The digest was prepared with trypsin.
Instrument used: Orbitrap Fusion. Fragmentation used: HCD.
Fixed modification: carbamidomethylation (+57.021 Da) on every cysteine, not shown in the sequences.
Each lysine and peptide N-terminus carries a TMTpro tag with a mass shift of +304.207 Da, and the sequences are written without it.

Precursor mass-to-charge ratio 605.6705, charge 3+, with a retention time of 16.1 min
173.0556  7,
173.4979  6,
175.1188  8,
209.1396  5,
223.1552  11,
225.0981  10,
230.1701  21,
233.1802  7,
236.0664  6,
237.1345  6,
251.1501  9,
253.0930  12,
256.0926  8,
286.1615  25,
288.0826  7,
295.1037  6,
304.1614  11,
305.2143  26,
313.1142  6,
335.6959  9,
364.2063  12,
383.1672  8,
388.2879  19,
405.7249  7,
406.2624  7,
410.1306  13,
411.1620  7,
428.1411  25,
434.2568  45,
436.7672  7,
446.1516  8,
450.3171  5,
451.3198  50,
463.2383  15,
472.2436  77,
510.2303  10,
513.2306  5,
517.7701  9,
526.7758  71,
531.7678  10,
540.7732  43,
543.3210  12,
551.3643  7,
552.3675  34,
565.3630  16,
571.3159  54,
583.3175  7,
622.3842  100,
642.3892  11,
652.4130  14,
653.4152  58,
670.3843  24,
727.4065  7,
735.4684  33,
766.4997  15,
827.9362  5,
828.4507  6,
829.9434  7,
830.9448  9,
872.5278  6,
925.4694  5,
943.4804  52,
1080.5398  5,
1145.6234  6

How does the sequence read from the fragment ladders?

From precursor m/z 605.6705 and charge 3+, the neutral mass comes to 1813.990 Da.

y-ion series, C-terminus onward, starting at 19.018 (water plus a proton):
y1 451.3198: +432.3020 = K(+304.21)
y2 565.3630: +114.0432 = N
y3 622.3842: +57.0212 = G
y4 735.4684: +113.0842 = L/I
y5 872.5278: +137.0594 = H
y ion 1145.6234: +273.0956 = a gap that fits C(+57.02) + L/I, or S + W (order open)
Step from the last y ion to MH+: 669.37 = a gap (residues unknown)

Beginning at a proton (1.007), read the b ions from the N-terminus:
b1 434.2568: +433.2495 = E with the terminal +304.21
b2 571.3159: +137.0591 = H
b3 670.3843: +99.0684 = V
b4 727.4065: +57.0222 = G
b5 828.4507: +101.0442 = T
b6 943.4804: +115.0297 = D
b7 1080.5398: +137.0594 = H

For the matched peptide, EHVGTDHLGNK, the calculated mass is 1813.993 Da. The masses do not tell L from I, so that choice is not read from the ladders.

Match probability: 99%
Peak assignments: 209.1396 (int HV-CO); 223.1552 (int HL-CO); 225.0981 (int DH-CO); 237.1345 (int HV); 251.1501 (int HL); 253.0930 (int DH); 286.1615 (b2(2+)); 305.2143 (intact tag); 335.6959 (b3(2+)); 364.2063 (b4(2+)); 405.7249 (b5-H2O(2+)); 406.2624 (a1); 411.1620 (int GTDH); 434.2568 (b1); 436.7672 (y5(2+)); 451.3198 (y1); 463.2383 (b6-H2O(2+)); 472.2436 (b6(2+)); 531.7678 (b7-H2O(2+)); 540.7732 (b7(2+)); 543.3210 (a2); 565.3630 (y2); 571.3159 (b2); 622.3842 (y3); 642.3892 (a3); 670.3843 (b3); 727.4065 (b4); 735.4684 (y4); 828.4507 (b5); 872.5278 (y5); 925.4694 (b6-H2O); 943.4804 (b6); 1080.5398 (b7); 1145.6234 (y8)